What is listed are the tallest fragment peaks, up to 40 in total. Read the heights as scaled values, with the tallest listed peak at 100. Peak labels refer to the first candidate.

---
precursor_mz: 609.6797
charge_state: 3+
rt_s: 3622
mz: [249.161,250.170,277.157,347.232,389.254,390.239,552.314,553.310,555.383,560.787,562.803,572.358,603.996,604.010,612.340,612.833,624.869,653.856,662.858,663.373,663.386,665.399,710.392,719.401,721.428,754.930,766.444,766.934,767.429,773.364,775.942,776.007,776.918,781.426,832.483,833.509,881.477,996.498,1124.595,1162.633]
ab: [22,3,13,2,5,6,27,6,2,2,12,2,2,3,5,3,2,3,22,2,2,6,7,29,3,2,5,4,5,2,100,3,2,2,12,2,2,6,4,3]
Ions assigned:
249.161  a(2)
277.157  b(2)
389.254  y(3)
390.239  b(3)
552.314  y(4)
562.803  y(9)(2+)
604.010  parent-17(3+)
612.340  y(10)(2+)
653.856  y(11)-18(2+)
662.858  y(11)(2+)
665.399  y(5)
710.392  y(12)-18(2+)
719.401  y(12)(2+)
766.444  y(6)
766.934  y(13)-18(2+)
767.429  b(13)-18(2+)
775.942  y(13)(2+)
832.483  y(14)(2+)
881.477  y(7)
996.498  y(8)
1124.595  y(9)
1162.633  b(10)
Suggested sequence: YILLTVKDDTIYLTR
P(correct): 0.99
Could also be: -
Modified residues: none | Elemental formula: C85H139N19O25 | Theoretical neutral mass: 1826.0190 Da | Matched intensity: 87% | Backbone bonds with an ion: 12 of 14 | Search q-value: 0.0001 | Observed mass: 1826.017 Da | Order not shown by the fragments: L13-R15

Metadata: Source organism: Bos taurus. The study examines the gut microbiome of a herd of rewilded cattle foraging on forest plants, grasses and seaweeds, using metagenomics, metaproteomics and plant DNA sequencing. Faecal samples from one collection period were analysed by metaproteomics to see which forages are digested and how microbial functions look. Sample conditions: material: feces; setting: rewilded free-ranging herd, forest and coastal foraging; extract: microbial cell protein, in-gel tryptic digest. Cleaved with trypsin. MS instrument: timsTOF Pro.